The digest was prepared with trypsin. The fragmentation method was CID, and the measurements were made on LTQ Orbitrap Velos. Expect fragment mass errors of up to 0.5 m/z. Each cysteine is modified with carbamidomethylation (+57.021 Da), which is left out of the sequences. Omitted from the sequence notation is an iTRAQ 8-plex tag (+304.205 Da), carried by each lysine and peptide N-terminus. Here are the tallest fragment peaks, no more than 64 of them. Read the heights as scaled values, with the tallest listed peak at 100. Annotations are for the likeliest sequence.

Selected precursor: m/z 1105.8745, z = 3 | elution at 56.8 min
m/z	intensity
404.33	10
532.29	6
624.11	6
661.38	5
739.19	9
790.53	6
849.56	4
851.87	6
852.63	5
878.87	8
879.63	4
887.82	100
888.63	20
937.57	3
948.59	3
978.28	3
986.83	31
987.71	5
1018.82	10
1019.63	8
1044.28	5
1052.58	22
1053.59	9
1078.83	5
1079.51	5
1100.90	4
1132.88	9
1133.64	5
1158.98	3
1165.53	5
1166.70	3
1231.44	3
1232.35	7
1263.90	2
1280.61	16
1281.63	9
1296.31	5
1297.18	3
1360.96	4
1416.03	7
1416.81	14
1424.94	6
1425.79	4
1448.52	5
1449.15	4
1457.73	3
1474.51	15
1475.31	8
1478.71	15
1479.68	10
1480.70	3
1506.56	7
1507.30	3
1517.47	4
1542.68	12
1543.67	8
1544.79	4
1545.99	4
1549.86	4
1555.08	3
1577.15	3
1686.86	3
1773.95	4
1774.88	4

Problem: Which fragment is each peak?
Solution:
* 849.56 = y7
* 948.59 = y8 +V
* 739.19 = y13++
* 1773.95 = y16 +APE
* 887.82 = y16++
* 1018.82 = y18++ +M(+15.99)D
* 1132.88 = y20++ +ID
* 1263.90 = y22++ +FD
* 404.33 = b1 +V
* 532.29 = b2 +Q
* 661.38 = b3 +E
* 790.53 = b4 +E
* 937.57 = b5 +F
* 1052.58 = b6 +D
* 1165.53 = b7 +I
* 1280.61 = b8 +D
* 1542.68 = b10 +M(+15.99)D
* 1053.59 = b6 iso1
* 1166.70 = b7 iso1
* 1281.63 = b8 iso1
* 1543.67 = b10 iso1
* 1774.88 = y16 iso1

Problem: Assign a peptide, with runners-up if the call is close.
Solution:
1. VQEEFDIDM(+15.99)DAPETERAAVAIQSQFR [near certain, 99%]

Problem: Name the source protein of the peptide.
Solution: Calmodulin regulator protein PCP4 (Pcp4, P63055, Rattus norvegicus), residues 26 to 51.

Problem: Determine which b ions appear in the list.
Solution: b1, b2, b3, b4, b5, b6, b7, b8 and b10.